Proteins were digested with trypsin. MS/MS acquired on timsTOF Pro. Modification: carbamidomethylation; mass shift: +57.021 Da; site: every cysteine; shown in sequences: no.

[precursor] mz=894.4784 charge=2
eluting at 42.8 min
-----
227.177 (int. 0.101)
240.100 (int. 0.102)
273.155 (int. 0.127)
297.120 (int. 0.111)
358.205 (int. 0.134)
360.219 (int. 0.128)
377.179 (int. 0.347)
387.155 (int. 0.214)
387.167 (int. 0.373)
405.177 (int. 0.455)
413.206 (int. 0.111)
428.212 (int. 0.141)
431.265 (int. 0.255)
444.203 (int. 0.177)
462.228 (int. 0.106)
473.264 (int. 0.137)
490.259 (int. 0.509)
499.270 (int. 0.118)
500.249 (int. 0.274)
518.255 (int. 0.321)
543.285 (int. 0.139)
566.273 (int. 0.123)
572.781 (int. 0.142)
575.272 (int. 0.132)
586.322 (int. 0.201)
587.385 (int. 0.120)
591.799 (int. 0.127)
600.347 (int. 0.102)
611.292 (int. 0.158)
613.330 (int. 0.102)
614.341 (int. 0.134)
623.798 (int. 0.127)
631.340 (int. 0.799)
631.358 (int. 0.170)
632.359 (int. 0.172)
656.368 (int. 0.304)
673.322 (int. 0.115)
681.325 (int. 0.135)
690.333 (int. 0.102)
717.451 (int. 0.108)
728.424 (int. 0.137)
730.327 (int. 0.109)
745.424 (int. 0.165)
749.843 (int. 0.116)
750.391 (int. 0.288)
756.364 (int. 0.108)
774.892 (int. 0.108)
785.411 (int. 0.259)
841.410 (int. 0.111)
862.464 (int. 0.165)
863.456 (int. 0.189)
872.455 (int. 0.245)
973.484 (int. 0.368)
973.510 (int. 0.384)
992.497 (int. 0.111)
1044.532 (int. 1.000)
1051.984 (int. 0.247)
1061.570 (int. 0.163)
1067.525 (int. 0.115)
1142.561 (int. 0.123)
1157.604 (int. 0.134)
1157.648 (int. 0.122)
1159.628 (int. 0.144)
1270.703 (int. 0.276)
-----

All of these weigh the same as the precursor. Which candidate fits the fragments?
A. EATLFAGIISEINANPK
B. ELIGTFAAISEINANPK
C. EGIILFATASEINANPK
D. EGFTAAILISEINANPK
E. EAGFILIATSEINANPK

The answer is E, EAGFILIATSEINANPK. Matched b and y ions stand at 6 for A, 5 for B, 6 for C, 6 for D and 12 for E.

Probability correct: 0.99
Peak labels:
y10: 1044.532
b6: 631.340
b4: 405.177
b4-H2O: 387.167
y9: 973.484
a4: 377.179
b5: 518.255
y6: 656.368
y12: 1270.703
b5-H2O: 500.249
y7: 785.411
internal-GFIL: 431.265
y8: 872.455
internal-SEIN: 444.203
y8-NH3(2+): 428.212
y5: 543.285
y3: 358.205
y11: 1157.604
b3-H2O: 240.100
b6-H2O: 613.330